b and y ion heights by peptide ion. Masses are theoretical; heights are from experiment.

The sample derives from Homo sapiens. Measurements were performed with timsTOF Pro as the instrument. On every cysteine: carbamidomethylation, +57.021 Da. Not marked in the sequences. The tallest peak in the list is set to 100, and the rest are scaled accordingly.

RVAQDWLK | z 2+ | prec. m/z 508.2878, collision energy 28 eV
#1 147.113 [33%] y(1)
#2 256.177 [17%] b(2)
#3 260.197 [19%] y(2)
#4 327.214 [28%] b(3)
#5 446.276 [19%] y(3)
#6 455.272 [15%] b(4)
#7 561.303 [11%] y(4)
#8 570.299 [100%] b(5)
#9 756.379 [50%] b(6)
#10 760.399 [15%] y(6)
#11 859.467 [11%] y(7)
#12 869.463 [28%] b(7)

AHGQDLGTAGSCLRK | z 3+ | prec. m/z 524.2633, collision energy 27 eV
#1 303.214 [34%] y(2)
#2 360.695 [51%] y(6)^2
#3 394.183 [18%] b(4)
#4 396.213 [100%] y(7)^2
#5 416.298 [7%] y(3)
#6 454.715 [31%] b(10)^2
#7 475.248 [72%] y(9)^2
#8 509.210 [36%] b(5)
#9 531.790 [53%] y(10)^2
#10 576.329 [18%] y(4)
#11 622.294 [35%] b(6)
#12 663.361 [76%] y(5)
#13 679.316 [50%] b(7)
#14 681.843 [30%] y(13)^2
#15 720.382 [36%] y(6)
#16 750.373 [30%] y(14)^2
#17 780.363 [7%] b(8)
#18 791.419 [38%] y(7)
#19 851.401 [26%] b(9)
#20 892.467 [29%] y(8)
#21 908.422 [39%] b(10)
#22 949.488 [7%] y(9)
#23 1177.599 [44%] y(11)

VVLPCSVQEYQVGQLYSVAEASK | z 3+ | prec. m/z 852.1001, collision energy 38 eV
#1 199.144 [33%] b(2)
#2 312.228 [43%] b(3)
#3 434.225 [37%] y(4)
#4 505.262 [51%] y(5)
#5 548.288 [34%] y(10)^2
#6 569.312 [38%] b(5)
#7 604.330 [53%] y(6)
#8 626.333 [17%] y(12)^2
#9 656.344 [8%] b(6)
#10 691.362 [100%] y(7)
#11 755.412 [40%] b(7)
#12 854.425 [73%] y(8)
#13 883.471 [18%] b(8)
#14 967.509 [44%] y(9)
#15 1012.513 [41%] b(9)
#16 1095.568 [43%] y(10)
#17 1122.036 [28%] y(20)^2
#18 1152.589 [63%] y(11)
#19 1175.577 [25%] b(10)
#20 1251.658 [19%] y(12)
#21 1303.635 [17%] b(11)
#22 1542.780 [7%] y(14)